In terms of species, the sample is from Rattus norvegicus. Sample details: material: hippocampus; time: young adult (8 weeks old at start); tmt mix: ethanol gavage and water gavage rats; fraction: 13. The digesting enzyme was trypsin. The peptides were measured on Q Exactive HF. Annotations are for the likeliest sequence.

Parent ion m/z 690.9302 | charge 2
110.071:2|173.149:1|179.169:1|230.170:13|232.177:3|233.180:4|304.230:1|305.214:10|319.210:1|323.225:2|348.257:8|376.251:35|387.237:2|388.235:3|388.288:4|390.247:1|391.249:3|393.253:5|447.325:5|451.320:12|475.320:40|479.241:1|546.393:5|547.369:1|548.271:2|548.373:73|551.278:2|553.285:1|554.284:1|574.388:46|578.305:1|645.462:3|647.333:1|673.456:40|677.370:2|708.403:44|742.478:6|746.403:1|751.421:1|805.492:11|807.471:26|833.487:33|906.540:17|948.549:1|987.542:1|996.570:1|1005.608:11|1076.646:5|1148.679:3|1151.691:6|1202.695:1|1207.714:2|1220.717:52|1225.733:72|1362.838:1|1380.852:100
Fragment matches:
cleaved tag 305.214
a1+ 348.257
b1+ 376.251
a2+ 447.325
y1+ 451.320
b2+ 475.320
a3+ 546.393
y2+ 548.373
b3+ 574.388
a4+ 645.462
b4+ 673.456
y3+ 708.403
a5+ 805.492
y4+ 807.471
b5+ 833.487
y5+ 906.540
y6+ 1005.608
parent+ 1380.852
Best match: [TMTpro]-AVVVC[Carbamidomethyl]PK[TMTpro] - 99%
PTMs: a TMTpro tag on the N-terminus, carbamidomethylation on C5 and a TMTpro tag on K7
Chemical formula: C50[13C]14H111N11[15N]4O15S
Calculated monoisotopic mass: 1379.8456 Da
Precursor mass error: +0.2 ppm
Bond coverage: 6 of 6
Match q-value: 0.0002
Protein match: Heterogeneous nuclear ribonucleoprotein U (Hnrnpu, Q6IMY8)
Protein positions: 577-583
Species: Rattus norvegicus
Observed mass: 1379.846 Da
Residues the ladder does not order: none